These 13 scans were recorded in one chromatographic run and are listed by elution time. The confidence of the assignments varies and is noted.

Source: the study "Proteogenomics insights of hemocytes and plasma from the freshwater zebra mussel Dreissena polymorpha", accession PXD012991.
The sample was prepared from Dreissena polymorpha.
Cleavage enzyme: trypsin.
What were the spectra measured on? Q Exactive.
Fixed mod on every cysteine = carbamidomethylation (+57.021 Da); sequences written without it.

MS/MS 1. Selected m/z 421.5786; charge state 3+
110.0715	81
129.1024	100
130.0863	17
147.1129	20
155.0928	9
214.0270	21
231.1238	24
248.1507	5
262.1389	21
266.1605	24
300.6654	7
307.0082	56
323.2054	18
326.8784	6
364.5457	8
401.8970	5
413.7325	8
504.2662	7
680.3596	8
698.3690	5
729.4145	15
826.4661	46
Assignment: no reliable match

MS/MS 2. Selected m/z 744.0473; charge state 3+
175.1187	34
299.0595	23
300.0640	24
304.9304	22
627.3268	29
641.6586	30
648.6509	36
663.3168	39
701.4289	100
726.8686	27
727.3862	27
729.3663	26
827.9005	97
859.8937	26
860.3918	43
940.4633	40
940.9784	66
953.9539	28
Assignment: unknown

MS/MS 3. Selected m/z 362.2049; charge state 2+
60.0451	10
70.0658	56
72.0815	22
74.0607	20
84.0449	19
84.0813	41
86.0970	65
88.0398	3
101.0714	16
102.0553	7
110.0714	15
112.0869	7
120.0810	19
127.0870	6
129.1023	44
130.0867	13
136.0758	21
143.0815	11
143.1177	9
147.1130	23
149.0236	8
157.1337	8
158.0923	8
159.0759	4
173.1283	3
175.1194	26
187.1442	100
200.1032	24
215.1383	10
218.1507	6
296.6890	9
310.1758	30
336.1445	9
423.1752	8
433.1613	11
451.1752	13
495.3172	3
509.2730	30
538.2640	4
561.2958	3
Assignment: TLFGSAK
Chance of being right: 0.40
Runners-up: nothing close
Peak identities:
S immonium 60.05
a1 74.06
K-NH3 immonium 84.08
L/I immonium 86.10
F immonium 120.08
y1-H2O 129.10
y1-NH3 130.09
y1 147.11
a2 187.14
b2 215.14
y2 218.15
y5 509.27

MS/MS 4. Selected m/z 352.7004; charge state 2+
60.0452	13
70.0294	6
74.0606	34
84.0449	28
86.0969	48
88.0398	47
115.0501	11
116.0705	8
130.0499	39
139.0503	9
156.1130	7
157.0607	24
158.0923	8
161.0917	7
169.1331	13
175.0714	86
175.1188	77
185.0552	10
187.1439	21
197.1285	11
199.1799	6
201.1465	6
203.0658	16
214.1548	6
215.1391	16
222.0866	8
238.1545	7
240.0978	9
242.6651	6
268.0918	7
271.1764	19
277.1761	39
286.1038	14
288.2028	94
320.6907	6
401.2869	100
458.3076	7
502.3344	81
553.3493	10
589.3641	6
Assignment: no peptide assigned

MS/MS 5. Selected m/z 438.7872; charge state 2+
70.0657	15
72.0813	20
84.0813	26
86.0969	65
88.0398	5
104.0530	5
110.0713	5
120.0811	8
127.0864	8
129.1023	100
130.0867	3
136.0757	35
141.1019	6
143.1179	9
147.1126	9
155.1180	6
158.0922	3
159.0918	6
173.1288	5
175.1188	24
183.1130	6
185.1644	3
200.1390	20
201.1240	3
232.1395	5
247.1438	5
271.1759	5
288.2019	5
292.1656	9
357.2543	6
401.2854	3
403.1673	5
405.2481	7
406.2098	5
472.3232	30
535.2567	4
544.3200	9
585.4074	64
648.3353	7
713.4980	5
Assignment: YKIALIR
Chance of being right: 0.95
Runners-up: nothing close
Precursor error: +0.7 ppm | Bonds covered: 6 of 6 | Residues whose order the peaks leave open: none
Peak identities:
K-NH3 immonium 84.08
L/I immonium 86.10
Y immonium 136.08
y1-NH3 158.09
y1 175.12
y2-NH3 271.18
y2 288.20
b2 292.17
y6++ 357.25
y3 401.29
b3 405.25
y4 472.32
y5 585.41
y6 713.50

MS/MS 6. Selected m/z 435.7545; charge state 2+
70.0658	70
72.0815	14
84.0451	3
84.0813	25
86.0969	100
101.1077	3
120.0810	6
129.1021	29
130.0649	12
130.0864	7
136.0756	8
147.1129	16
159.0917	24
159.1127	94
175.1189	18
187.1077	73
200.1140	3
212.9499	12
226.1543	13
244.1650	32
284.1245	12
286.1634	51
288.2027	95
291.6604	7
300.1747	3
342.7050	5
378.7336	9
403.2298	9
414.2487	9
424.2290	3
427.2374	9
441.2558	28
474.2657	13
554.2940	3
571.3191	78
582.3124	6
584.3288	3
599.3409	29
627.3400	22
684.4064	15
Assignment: SVLPAEVR
Chance of being right: 0.80
Runners-up: nothing close
Peak identities:
P immonium 70.07
V immonium 72.08
E-H2O immonium 84.05
L/I immonium 86.10
a2 159.11
y1 175.12
b2 187.11
y5++ 286.16
y6++ 342.71
y3 403.23
y4 474.27
y5-NH3 554.29
y5 571.32
y6 684.41

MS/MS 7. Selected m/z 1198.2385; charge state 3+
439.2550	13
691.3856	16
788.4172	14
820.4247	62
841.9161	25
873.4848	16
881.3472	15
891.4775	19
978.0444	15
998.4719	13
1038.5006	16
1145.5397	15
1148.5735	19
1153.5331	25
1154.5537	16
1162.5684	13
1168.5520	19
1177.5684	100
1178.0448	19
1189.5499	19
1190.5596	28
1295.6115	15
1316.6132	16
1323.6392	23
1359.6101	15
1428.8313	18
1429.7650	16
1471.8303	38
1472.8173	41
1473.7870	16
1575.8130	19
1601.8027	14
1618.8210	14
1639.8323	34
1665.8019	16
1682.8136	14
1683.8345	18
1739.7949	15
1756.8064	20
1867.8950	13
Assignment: no peptide assigned

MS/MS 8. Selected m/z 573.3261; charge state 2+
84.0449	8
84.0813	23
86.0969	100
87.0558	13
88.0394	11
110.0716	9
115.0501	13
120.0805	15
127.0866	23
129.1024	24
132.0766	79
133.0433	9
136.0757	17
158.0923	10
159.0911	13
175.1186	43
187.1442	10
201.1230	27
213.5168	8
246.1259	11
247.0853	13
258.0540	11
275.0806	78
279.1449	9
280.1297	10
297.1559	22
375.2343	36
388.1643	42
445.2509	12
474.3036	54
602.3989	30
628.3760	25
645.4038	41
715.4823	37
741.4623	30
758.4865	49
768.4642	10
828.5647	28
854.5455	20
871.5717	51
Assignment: no reliable match

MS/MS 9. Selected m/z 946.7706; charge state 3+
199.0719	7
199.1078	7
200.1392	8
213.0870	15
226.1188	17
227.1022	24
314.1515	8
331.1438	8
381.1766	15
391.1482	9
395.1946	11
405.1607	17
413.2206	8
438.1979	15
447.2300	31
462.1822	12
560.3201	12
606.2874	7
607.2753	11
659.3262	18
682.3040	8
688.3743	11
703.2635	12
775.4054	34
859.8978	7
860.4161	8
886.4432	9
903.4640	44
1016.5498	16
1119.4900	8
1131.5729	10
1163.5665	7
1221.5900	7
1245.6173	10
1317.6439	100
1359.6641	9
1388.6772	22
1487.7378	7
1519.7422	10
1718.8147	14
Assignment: not identified

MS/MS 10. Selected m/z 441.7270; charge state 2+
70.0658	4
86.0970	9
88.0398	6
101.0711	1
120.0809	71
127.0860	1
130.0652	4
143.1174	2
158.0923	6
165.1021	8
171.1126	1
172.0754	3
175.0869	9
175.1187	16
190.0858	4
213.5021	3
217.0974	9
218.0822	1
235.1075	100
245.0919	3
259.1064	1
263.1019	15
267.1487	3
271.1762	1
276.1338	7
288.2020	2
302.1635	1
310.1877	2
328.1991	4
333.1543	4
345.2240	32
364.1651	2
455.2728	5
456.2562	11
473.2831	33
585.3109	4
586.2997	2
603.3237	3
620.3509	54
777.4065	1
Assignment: DFFQGLR
Chance of being right: 0.90
Runners-up: nothing close
Precursor error: -0.1 ppm | Bonds covered: 5 of 6 | Residues whose order the peaks leave open: D1-F2
Peak identities:
L/I immonium 86.10
a1 88.04
Q immonium 101.07
F immonium 120.08
int. GL-CO 143.12
y1-NH3 158.09
int. GL 171.11
y1 175.12
a2 235.11
b2-H2O 245.09
b2 263.10
y2-NH3 271.18
int. FQ 276.13
y2 288.20
y5-NH3++ 302.16
y3-NH3 328.20
int. FQG 333.15
y3 345.22
y4-H2O 455.27
y4-NH3 456.26
y4 473.28
y5-NH3 603.32
y5 620.35

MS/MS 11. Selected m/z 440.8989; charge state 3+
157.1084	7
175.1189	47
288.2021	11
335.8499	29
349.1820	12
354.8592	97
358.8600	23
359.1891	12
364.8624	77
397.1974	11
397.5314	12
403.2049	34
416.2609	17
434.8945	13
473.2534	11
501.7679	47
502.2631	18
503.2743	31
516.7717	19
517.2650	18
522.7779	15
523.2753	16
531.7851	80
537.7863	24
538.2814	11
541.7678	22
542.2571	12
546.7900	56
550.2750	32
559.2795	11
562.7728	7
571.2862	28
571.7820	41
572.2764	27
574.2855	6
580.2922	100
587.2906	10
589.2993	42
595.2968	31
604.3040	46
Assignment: unknown

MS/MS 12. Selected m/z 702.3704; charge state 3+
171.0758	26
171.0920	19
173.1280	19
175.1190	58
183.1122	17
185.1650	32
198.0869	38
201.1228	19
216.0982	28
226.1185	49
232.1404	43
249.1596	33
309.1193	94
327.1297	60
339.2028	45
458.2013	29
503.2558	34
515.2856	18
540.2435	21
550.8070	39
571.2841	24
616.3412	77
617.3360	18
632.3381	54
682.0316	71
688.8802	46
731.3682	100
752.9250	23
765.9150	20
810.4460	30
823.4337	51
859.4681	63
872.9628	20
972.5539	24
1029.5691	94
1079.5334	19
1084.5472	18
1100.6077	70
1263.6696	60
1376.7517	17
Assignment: IVTREDQYQLEVNRWR
Chance of being right: 0.50
Runners-up: nothing close
Peak identities:
y1 175.12
a2 185.17
b8++ 503.26
y8++ 550.81
y9++ 632.34
y6 859.47
b14++ 872.96
y7 972.55
y8 1100.61
y9 1263.67

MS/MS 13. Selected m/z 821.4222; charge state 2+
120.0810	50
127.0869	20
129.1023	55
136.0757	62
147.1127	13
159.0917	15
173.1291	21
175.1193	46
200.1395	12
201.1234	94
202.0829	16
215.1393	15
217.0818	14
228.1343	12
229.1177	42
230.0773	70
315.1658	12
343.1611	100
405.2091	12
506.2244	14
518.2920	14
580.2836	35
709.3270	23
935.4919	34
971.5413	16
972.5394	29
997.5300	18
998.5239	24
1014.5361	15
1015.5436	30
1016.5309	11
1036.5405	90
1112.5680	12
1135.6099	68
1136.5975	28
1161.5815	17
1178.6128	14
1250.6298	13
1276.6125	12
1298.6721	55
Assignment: unassigned